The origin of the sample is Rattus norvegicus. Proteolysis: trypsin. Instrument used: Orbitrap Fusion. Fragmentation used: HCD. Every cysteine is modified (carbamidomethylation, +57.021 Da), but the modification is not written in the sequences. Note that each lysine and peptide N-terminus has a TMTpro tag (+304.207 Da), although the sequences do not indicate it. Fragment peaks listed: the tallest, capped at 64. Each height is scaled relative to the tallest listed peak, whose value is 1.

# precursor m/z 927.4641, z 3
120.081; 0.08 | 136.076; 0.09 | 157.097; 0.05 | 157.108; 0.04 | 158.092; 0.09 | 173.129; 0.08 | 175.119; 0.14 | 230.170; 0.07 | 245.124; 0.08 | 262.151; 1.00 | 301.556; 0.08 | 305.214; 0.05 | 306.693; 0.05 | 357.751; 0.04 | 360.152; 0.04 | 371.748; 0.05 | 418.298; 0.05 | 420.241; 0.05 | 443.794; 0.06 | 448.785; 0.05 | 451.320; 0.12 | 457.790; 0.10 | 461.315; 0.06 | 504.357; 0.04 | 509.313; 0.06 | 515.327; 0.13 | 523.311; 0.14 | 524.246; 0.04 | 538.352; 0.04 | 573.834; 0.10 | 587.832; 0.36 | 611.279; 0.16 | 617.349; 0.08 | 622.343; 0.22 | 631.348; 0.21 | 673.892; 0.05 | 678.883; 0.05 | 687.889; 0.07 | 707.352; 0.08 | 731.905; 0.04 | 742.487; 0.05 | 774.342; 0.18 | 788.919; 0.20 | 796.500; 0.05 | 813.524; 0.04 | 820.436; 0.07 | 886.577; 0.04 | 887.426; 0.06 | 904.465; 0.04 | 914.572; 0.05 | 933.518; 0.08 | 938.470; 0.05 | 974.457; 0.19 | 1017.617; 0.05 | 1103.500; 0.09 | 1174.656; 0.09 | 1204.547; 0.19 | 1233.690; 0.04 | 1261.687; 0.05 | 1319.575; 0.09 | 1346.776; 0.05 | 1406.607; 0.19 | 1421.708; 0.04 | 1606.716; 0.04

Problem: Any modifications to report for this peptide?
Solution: No, there is none to report.

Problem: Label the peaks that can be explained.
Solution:
y1+: 175.119
y2+: 262.151
y4+: 524.246
y5+: 611.279
y6+: 774.342
y7+: 887.426
y8+: 974.457
y9+: 1103.500
y10+: 1204.547
y11+: 1319.575
y12+: 1406.607
y14+: 1606.716
b1+: 461.315
b4+: 742.487
b4++: 371.748
b5+: 813.524
b6+: 914.572
b6++: 457.790
b7++: 523.311
b8+: 1174.656
b8++: 587.832
b9+: 1261.687
b9++: 631.348
b10++: 687.889
b12++: 788.919
y1-H2O+: 157.108
y1-NH3+: 158.092
y2-NH3+: 245.124
y3-NH3+: 360.152
b2-NH3+: 515.327
b3-NH3++: 306.693
b5-NH3+: 796.500
b6-H2O++: 448.785
b9-H2O++: 622.343
b10-H2O++: 678.883
b15-H2O++: 938.470
a2+: 504.357
a6+: 886.577
a9+: 1233.690
immonium F: 120.081
immonium Y: 136.076
tag ion: 305.214

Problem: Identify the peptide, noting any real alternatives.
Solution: RAPLATMESLSDTESLYSFDSR
Assignment confidence: very strong
Competing matches: nothing close